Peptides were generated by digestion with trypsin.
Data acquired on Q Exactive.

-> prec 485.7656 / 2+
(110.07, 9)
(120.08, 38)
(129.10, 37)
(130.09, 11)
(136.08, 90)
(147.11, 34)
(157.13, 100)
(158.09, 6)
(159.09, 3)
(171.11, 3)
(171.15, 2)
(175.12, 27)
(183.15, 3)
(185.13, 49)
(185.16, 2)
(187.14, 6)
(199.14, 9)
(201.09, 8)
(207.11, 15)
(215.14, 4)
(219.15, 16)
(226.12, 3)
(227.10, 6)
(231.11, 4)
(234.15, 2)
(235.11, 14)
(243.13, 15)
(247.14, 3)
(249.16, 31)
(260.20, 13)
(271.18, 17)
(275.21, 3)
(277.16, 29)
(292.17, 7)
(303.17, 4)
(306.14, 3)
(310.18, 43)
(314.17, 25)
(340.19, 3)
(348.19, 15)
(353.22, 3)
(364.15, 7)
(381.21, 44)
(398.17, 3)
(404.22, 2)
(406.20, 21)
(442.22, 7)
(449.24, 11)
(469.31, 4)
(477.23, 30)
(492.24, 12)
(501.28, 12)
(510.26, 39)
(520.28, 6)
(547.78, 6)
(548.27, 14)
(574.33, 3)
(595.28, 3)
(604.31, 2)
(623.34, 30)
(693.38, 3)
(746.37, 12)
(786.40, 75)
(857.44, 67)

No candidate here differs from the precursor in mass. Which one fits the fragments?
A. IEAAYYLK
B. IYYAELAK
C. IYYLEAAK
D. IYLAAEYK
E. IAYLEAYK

E

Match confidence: 0.99
Ions assigned: 157.13 [a2] | 136.08 [Imm-Y] | 786.40 [y6] | 857.44 [y7] | 185.13 [b2] | 381.21 [y3] | 310.18 [y2] | 510.26 [y4] | 129.10 [y1-H2O] | 147.11 [y1] | 249.16 [YL-CO internal] | 477.23 [AYLE internal] | 623.34 [y5] | 277.16 [YL internal] | 314.17 [LEA internal] | 406.20 [YLE internal] | 348.19 [b3] | 243.13 [LE internal] | 207.11 [AY-CO internal] | 235.11 [AY internal] | 492.24 [y4-H2O] | 130.09 [y1-NH3] | 201.09 [EA internal] | 292.17 [y2-H2O] | 364.15 [EAY internal] | 303.17 [y5-H2O++] | 215.14 [LE-CO internal]